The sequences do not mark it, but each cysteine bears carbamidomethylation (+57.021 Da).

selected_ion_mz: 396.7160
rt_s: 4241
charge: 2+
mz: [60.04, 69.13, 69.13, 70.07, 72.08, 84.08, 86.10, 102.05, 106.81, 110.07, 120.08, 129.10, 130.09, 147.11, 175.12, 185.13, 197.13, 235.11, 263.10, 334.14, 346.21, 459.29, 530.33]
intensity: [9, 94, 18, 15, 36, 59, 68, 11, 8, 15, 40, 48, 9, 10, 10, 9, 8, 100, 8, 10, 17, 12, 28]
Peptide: DFAIAQK
P(correct): 95%
PTMs: none | Matched intensity: 65% | Cleavages seen: 4 of 6 | Organism: Caenorhabditis elegans | Order not fixed by the main ion series: D1-F2, A5-Q6
Matched peaks: a2 at 235.11, immonium L/I at 86.10, immonium K-NH3 at 84.08, y1-H2O at 129.10, immonium F at 120.08, y5 at 530.33, y3 at 346.21, y4 at 459.29, y1 at 147.11, b3 at 334.14, y1-NH3 at 130.09, int AI at 185.13, b2 at 263.10

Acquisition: This sample is of Caenorhabditis elegans origin. The sample: material: whole animals, neuronal proteins labelled by TurboID; genotype: pan-neuronal pkc-1(A160E) gain of function; pan-neuronal TurboID; time: young adult; extract: streptavidin-enriched proteins, total peptides. enzyme=trypsin. Precursors were fragmented using HCD; instrument: Q Exactive HF.